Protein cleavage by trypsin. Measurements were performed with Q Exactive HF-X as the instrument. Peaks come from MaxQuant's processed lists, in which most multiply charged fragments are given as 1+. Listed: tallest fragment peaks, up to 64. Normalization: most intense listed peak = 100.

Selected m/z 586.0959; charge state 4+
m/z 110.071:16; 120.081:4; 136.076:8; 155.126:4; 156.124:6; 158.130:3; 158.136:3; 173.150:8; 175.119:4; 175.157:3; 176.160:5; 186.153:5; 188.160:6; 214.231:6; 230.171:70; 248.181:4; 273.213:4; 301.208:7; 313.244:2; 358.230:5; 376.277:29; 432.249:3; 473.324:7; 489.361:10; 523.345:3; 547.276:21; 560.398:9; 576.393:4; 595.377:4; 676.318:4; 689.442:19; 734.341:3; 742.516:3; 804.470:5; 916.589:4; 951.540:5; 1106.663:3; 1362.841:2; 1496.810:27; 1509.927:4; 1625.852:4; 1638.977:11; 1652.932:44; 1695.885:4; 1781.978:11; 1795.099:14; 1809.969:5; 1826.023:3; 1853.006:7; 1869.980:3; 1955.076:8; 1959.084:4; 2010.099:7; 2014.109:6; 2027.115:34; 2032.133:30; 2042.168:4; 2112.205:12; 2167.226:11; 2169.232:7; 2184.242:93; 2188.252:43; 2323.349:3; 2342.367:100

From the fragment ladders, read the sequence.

Precursor m/z 586.0959, charge 4+, neutral mass 2340.354 Da.

Reading from the C-terminal end, the y series starts at water plus a proton (19.018):
y1 376.277: +357.259 = K(+229.16)
y2 489.361: +113.084 = L/I
y3 560.398: +71.037 = A
y4 689.442: +129.044 = E
y5 804.470: +115.028 = D
y6 951.540: +147.070 = F
y ion 1795.099: +843.559 = a gap that this step does not resolve
Final y -> MH+: 546.26 = a gap that may be M + W, after taking off the terminal +229.16 (this step gives no order)

We read the b series from the N-terminus, starting from a proton (1.007):
b1 301.208: +300.201 = A with the terminal +229.16
b2 432.249: +131.041 = M
b3 547.276: +115.027 = D
b4 676.318: +129.042 = E
b ion 1652.932: +976.614 = a gap that this step does not resolve
b ion 1781.978: +129.046 = E
b ion 1853.006: +71.028 = A
Delta (MH+ - H2O - last b): 470.35 = a gap that may be K(+229.16) + L/I (this step gives no order)

Given the precursor mass, the b ion at 676.318 and the y ion at 951.540 break bonds that are 714.51 apart: tentatively K(+229.16) + K(+229.16)

Reading, N- to C-terminus: [+229.1629]-AMDE[714.51 Da]FDEALK[+229.1629] (unresolved stretches are given as masses). Each L may be isoleucine.

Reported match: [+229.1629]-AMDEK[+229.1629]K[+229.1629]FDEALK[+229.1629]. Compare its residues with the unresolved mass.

714.51 = K[+229.1629]K[+229.1629] (calculated 714.516)
Whole peptide: calculated 2340.353 Da, measured 2340.354.

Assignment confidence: 99%
Assignments: 376.277 [y1] | 489.361 [y2] | 560.398 [y3] | 689.442 [y4] | 804.470 [y5] | 951.540 [y6] | 1795.099 [y9] | 301.208 [b1] | 432.249 [b2] | 547.276 [b3] | 676.318 [b4] | 1652.932 [b8] | 1781.978 [b9] | 1853.006 [b10] | 273.213 [a1] | 120.081 [F immonium] | 230.171 [tag ion]